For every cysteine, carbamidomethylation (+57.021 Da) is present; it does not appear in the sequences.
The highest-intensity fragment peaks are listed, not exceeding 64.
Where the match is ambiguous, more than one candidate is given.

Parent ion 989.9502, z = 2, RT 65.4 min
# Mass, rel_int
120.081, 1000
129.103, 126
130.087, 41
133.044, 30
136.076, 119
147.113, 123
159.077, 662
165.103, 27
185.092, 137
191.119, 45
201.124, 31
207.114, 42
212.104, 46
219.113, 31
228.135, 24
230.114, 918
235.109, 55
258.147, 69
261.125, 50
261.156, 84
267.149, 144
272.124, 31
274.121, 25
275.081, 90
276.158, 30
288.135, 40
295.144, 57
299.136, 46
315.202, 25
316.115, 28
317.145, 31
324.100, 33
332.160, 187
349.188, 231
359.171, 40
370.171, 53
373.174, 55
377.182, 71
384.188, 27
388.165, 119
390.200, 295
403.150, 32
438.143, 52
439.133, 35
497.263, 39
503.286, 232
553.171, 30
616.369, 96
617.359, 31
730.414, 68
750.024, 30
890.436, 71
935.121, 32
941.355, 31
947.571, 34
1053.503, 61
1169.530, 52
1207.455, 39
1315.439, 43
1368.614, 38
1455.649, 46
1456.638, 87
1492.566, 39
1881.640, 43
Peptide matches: {"TGAFFSAEDYCNLLNEK": 0.99}
Modifications: only the fixed ones | Theoretical neutral mass: 1977.8778 Da | Share of listed intensity explained: 80% | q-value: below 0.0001 | Protein: Uncharacterized protein (HMPREF9195_00378, A0AA87NVM0) | Order not fixed by the main ion series: T1-G2, A7-D9
Fragment matches: 120.08 [immonium F] | 129.10 [y1-H2O] | 130.09 [y1-NH3] | 133.04 [immonium C(cam)] | 136.08 [immonium Y] | 147.11 [y1] | 159.08 [b2] | 191.12 [internal-AF-CO] | 207.11 [internal-FS-CO] | 212.10 [b3-H2O] | 219.11 [internal-AF] | 228.14 [internal-NL] | 230.11 [b3] | 235.11 [internal-FS] | 258.15 [y2-H2O] | 267.15 [internal-FF-CO] | 275.08 [internal-CN] | 276.16 [y2] | 295.14 [internal-FF] | 316.12 [internal-AED] | 324.10 [internal-YC] | 349.19 [a4] | 359.17 [b4-H2O] | 373.17 [y3-NH3] | 377.18 [b4] | 388.17 [internal-CNL] | 390.20 [y3] | 403.15 [internal-SAED] | 438.14 [internal-YCN] | 439.13 [internal-DYC] | 503.29 [y4] | 553.17 [internal-DYCN] | 616.37 [y5] | 730.41 [y6] | 890.44 [y7] | 1053.50 [y8] | 1368.61 [y11] | 1455.65 [y12]

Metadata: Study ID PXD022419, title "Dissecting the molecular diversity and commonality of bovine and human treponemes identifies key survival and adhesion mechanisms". Conditions of this sample: material: cell pellet. Peptides were produced with trypsin as the protease. Measurements were performed with Q Exactive as the instrument.